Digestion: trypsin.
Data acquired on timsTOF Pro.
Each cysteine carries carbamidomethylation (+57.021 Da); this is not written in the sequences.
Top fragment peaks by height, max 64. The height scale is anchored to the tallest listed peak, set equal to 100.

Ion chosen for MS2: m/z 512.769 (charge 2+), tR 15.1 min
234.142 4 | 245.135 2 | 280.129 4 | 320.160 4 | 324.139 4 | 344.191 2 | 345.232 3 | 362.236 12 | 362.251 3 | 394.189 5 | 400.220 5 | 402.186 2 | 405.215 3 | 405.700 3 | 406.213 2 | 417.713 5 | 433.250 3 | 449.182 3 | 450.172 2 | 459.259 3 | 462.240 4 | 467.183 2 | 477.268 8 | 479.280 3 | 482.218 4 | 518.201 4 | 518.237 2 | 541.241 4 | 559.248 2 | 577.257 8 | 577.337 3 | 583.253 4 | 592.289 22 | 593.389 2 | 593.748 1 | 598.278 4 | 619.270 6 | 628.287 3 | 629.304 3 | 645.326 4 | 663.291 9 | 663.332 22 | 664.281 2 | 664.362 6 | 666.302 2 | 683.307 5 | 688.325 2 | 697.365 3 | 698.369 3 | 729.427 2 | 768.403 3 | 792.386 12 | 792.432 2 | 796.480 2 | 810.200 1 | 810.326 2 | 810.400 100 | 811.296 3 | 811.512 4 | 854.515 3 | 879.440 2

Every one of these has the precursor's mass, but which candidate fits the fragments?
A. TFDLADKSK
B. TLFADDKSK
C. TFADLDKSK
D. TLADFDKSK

TLFADDKSK (B). Matched b and y ions: 5 for A, 10 for B, 6 for C and 7 for D.

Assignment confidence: almost certain, 99%
Peak assignments: {"234.142": "y2", "344.191": "b3-H2O", "362.236": "y3", "405.700": "y7^2+", "433.250": "b4", "459.259": "y4-H2O", "462.240": "y8^2+", "477.268": "y4", "592.289": "y5", "645.326": "y6-H2O", "663.291": "b6", "663.332": "y6", "792.386": "y7-H2O", "810.400": "y7"}